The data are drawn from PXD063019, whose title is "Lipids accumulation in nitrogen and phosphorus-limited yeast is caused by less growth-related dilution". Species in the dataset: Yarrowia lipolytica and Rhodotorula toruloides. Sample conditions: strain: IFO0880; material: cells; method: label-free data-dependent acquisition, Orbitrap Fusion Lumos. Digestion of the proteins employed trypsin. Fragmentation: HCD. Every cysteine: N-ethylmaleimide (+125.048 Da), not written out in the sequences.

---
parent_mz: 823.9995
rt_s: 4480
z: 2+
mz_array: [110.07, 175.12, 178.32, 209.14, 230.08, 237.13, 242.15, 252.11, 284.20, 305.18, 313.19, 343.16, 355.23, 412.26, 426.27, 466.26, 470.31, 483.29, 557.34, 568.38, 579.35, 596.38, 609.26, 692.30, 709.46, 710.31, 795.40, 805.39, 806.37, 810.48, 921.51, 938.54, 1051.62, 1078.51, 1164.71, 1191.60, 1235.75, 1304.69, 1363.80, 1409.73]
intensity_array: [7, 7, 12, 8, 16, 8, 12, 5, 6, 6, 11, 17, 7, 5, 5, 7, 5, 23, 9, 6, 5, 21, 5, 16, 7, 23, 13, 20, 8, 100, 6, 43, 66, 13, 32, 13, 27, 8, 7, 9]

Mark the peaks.
y1 at 175.12; internal LQ at 242.15; b3 at 284.20; internal LQA at 313.19; internal IIQ at 355.23; b4 at 412.26; internal LQAI at 426.27; b5-NH3 at 466.26; y4 at 470.31; b5 at 483.29; y5 at 557.34; a6 at 568.38; b6-NH3 at 579.35; b6 at 596.38; b7 at 709.46; y8 at 810.48; y9-NH3 at 921.51; y9 at 938.54; y10 at 1051.62; y11 at 1164.71; y12 at 1235.75; y13 at 1363.80

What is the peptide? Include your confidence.
  AVLQAIIQPGVSPVVR (99%)

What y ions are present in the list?
y1, y4, y5, y8, y9, y10, y11, y12 and y13.

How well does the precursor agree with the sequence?
The mass error is -2.1 ppm, as the calculated m/z is 824.0012.

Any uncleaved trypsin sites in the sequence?
Missed sites: 0.

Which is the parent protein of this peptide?
RHTO0S24e01596g1_1 (RHTO0S_24e01596g, A0A061BGW2, Rhodotorula toruloides), residues 1487 to 1502; it is shared, with other genes numbering 3.